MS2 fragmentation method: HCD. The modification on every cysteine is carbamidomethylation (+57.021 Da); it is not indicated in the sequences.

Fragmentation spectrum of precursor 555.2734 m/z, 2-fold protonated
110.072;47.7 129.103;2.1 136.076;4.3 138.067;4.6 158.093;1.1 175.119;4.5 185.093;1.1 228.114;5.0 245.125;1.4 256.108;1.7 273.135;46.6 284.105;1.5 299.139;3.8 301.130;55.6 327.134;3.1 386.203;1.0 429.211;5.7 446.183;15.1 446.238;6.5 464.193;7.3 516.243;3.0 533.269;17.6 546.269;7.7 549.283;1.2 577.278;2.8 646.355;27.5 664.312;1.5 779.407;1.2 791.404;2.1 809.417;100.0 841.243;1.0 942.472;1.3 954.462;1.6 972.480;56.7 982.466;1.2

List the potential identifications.
* HYYISPSSR	0.99

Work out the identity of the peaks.
175.12: y1, 446.24: y4, 533.27: y5, 646.36: y6, 809.42: y7, 972.48: y8, 301.13: b2, 464.19: b3, 577.28: b4, 664.31: b5, 158.09: y1-NH3, 245.13: y2-NH3, 429.21: y4-NH3, 516.24: y5-NH3, 791.40: y7-H2O, 954.46: y8-H2O, 446.18: b3-H2O, 273.14: a2, 549.28: a4, 546.27: precursor-H2O++, 185.09: SP internal, 299.14: YY-CO internal, 327.13: YY internal, 110.07: H immonium, 136.08: Y immonium

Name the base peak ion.
The ion observed at m/z 809.417 is y7. It represents the last 7 residues (YISPSSR), charge 1+.

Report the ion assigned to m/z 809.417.
The ion y7 gives the peak at m/z 809.417; it corresponds to the last 7 residues (YISPSSR), charge 1+.

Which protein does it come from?
Guanine nucleotide exchange factor for Rab-3A (RAB3IL1, Q8TBN0), residues 323 to 331.

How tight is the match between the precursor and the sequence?
The deviation from the calculated m/z of 555.2724 is +1.9 ppm.